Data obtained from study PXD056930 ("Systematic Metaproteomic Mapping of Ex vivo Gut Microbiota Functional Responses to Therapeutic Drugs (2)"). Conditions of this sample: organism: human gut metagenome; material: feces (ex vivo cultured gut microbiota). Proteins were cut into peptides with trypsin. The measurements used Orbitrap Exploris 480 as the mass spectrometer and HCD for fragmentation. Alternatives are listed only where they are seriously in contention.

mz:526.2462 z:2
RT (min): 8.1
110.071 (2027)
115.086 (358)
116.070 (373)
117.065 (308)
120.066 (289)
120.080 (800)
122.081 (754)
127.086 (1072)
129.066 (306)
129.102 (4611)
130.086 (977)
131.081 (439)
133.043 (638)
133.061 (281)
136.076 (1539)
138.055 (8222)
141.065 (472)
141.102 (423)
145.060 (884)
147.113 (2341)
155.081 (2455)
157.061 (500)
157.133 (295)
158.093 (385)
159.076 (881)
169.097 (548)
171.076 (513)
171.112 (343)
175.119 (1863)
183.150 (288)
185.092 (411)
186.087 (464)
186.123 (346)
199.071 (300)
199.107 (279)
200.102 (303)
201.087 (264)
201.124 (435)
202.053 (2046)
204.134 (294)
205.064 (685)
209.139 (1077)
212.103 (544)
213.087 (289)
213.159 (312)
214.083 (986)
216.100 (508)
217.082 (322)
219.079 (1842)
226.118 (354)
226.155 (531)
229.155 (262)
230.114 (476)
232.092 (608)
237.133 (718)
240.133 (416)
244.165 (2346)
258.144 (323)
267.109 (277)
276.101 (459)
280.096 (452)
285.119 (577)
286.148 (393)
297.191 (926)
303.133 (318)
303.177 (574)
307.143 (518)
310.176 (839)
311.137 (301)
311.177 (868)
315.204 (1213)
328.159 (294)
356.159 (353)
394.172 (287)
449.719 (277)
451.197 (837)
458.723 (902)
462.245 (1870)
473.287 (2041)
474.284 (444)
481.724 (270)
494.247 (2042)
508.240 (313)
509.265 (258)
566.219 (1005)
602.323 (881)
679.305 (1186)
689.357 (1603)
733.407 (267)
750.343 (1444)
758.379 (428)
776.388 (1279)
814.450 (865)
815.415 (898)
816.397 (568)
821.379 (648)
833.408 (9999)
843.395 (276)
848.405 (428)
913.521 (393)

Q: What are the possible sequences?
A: AM(ox)GSSEGLQR, 99%

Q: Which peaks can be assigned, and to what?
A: b2-CH4SO at 155.081, y1-NH3 at 158.093, y1 at 175.119, b3-CH4SO at 212.103, int. GSS-H2O at 214.083, b2 at 219.079, int. GSS at 232.092, b3 at 276.101, y2-NH3 at 286.148, y2 at 303.177, y4 at 473.287, y9-H2O²⁺ at 481.724, precursor-CH4SO²⁺ at 494.247, y5 at 602.323, y6 at 689.357, y7-H2O at 758.379, y7 at 776.388, y8 at 833.408

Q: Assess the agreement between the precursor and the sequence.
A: The m/z should be 526.2455 in theory, so the error is +1.4 ppm.

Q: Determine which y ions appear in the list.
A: y1, y2, y4, y5, y6, y7 and y8.

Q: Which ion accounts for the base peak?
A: The identity of the m/z 833.408 peak is y8: the last 8 residues (GSSEGLQR), charge 1+.